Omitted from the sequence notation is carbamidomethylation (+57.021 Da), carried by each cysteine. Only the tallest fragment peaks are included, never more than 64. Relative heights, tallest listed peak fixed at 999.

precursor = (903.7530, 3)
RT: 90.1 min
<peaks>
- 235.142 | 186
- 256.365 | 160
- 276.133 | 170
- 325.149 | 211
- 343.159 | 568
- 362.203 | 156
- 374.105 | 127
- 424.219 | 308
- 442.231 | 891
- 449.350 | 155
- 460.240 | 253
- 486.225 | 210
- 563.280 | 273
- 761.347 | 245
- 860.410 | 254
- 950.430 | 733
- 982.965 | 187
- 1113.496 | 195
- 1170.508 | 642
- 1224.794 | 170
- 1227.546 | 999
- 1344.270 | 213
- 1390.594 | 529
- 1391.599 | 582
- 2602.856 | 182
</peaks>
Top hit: TGTTVPDTTAFQVYGGYSWNSNTNK
Match confidence: 90%
Mods: none | Mass error: +0.6 ppm | Share of listed intensity explained: 70% | Bond coverage: 8 of 24 | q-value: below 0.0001 | Source protein: Amidase enhancer (lytB, Q02113) | Organism: Bacillus subtilis
Ion assignments:
<peaks>
- 235.142 | 186 "?"
- 256.365 | 160 "?"
- 276.133 | 170 "int. FQ"
- 325.149 | 211 "?"
- 343.159 | 568 "b4-H2O"
- 362.203 | 156 "y3"
- 374.105 | 127 "?"
- 424.219 | 308 "?"
- 442.231 | 891 "b5-H2O"
- 449.350 | 155 "?"
- 460.240 | 253 "b5"
- 486.225 | 210 "?"
- 563.280 | 273 "y5"
- 761.347 | 245 "?"
- 860.410 | 254 "?"
- 950.430 | 733 "y8"
- 982.965 | 187 "?"
- 1113.496 | 195 "y9"
- 1170.508 | 642 "y10"
- 1224.794 | 170 "?"
- 1227.546 | 999 "y11"
- 1344.270 | 213 "?"
- 1390.594 | 529 "y12"
- 1391.599 | 582 "y12 13C"
- 2602.856 | 182 "?"
</peaks>

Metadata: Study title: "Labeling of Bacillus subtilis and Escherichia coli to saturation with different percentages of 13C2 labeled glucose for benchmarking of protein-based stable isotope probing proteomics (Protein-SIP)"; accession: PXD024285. Organisms in this study: Escherichia coli and Bacillus subtilis subsp. subtilis 6051-HGW. Sample conditions: strain: ATCC 6051; material: cells; medium: Bacillus minimal medium with glucose; treatment: glucose-2-13C labeling; dose: 0% 13C2 glucose (natural abundance). Digest: trypsin. MS instrument: Q Exactive Plus | fragmentation: HCD.